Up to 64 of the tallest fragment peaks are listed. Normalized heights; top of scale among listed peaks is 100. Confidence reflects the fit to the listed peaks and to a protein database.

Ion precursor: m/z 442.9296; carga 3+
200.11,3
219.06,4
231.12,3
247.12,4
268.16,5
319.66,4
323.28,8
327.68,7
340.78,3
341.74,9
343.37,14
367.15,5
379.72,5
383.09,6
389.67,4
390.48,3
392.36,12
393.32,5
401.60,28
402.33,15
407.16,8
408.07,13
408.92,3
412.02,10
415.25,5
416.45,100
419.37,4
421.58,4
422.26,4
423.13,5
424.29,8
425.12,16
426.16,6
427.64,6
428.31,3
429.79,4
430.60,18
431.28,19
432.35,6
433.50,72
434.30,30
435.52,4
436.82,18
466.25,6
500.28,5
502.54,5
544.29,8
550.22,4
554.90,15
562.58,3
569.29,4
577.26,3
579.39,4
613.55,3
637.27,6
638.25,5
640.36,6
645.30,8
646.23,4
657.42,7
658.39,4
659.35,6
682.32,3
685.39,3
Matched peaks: 431.28 [y4] | 544.29 [y5] | 645.30 [y6] | 323.28 [y6²⁺] | 367.15 [b3] | 569.29 [b5] | 682.32 [b6] | 341.74 [b6²⁺] | 392.36 [b7²⁺] | 432.35 [y4 13C] | 646.23 [y6 13C]
First choice: IRPSDITINIGK (90%)
PTMs: none
Molecular formula: C58H103N17O18
Calculated monoisotopic mass: 1325.7667 Da
Intensity explained: 14%
Backbone bonds with an ion: 5 of 11
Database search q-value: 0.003

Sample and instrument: The proteins were cleaved with trypsin. Which fragmentation method? CID. Fragment m/z values are accurate only to about 0.5.